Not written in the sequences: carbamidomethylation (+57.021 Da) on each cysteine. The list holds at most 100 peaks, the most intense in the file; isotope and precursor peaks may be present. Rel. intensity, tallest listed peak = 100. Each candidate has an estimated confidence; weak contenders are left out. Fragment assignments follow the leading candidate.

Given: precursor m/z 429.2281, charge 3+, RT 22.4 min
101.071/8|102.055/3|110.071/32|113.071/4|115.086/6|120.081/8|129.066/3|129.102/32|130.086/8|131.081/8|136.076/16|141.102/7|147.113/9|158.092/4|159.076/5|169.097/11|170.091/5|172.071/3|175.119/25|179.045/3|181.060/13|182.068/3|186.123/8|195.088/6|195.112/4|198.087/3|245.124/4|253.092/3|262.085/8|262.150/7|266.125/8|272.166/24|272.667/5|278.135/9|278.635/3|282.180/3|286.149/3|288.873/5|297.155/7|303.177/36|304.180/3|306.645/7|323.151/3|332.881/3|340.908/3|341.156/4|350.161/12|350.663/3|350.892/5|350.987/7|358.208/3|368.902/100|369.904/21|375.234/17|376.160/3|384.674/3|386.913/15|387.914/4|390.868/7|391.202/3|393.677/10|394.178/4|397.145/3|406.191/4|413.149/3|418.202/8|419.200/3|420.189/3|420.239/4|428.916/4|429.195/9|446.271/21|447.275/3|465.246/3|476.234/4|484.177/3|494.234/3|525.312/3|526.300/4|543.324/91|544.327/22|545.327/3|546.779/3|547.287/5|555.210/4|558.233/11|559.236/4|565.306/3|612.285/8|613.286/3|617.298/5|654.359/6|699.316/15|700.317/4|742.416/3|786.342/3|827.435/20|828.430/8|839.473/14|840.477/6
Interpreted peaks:
y_5 543.32
y_1 175.12
y_5^2+ 272.17
y_5 M+1 544.33
y_4 446.27
y_3 375.23
y_8 839.47
b_2 262.09
imm(Q) 101.07
int PAQ 297.16
y_2 262.15
y_6-17 654.36
y_8 M+1 840.48
y_5^2+ M+1 272.67
y_8^2+ 420.24
y_5-17 526.30
y_2-17 245.12
y_1-17 158.09
b_2-64 198.09
y_5 M+2 545.33
y_4 M+1 447.28
int PAL 282.18
y_3-17 358.21
y_7 742.42
y_5-18 525.31
int PAQPA 465.25
Proposed sequence: NM[Oxidation]GKPAQPALSR (99%)
Molecular formula: C53H92N18O17S
Calculated monoisotopic mass: 1284.6609 Da
Matched intensity: 33%
Cleavages seen: 8 of 11
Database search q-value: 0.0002
Source protein: RNA cytidine acetyltransferase (NAT10, Q9H0A0)
Residues: 799-810
Taxon: Homo sapiens
Neutral mass: 1284.662 Da
Order not shown by the fragments: N1-M2, G3-K4, A6-Q7

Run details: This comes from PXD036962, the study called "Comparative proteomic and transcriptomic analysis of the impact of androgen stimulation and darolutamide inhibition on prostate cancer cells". The sample was obtained from Homo sapiens. VCaP cells lysed in 5% SDS, trypsin digestion (S-trap), high-pH reverse phase fractionation into 6 fractions, 2 h nanoLC-MS/MS on Q Exactive Plus, label-free quantification with MaxQuant. Protease for the digest: trypsin. Instrument: Q Exactive Plus (fragmentation by HCD).